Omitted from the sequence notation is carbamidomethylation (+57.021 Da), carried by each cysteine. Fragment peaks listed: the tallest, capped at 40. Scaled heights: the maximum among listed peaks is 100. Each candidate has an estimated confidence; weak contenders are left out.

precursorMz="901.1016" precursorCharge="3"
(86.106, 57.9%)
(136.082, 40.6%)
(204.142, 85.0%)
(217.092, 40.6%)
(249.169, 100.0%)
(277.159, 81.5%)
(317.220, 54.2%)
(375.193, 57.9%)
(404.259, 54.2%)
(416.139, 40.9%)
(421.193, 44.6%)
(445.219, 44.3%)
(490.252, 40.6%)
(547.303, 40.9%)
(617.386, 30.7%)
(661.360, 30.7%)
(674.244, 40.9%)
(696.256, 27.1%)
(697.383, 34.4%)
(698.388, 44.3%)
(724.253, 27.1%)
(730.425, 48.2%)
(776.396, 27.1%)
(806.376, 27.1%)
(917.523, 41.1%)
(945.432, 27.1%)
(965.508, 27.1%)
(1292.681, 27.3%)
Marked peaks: a1 = 136.082, y2 = 204.142, a2 = 249.169, b2 = 277.159, y3 = 317.220, y4 = 404.259, y6 = 617.386, y7 = 730.425, y12 = 1292.681
Rank 1: YILSECMASVGVVGNEDFINVSIGK (prob. 0.90)
Modifications: only the fixed ones
Chemical formula: C118H189N29O39S2
Calculated mass: 2700.3139 Da
Mass error: -11.4 ppm
Share of listed intensity explained: 42%
Bond coverage: 7 of 24
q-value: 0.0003
Protein: Large ribosomal subunit protein uL2 (rplB, P56030)
Protein's organism: Helicobacter pylori

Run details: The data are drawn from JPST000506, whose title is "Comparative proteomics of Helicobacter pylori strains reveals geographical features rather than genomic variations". Conditions of this sample: organism: Helicobacter pylori. The digestion used trypsin.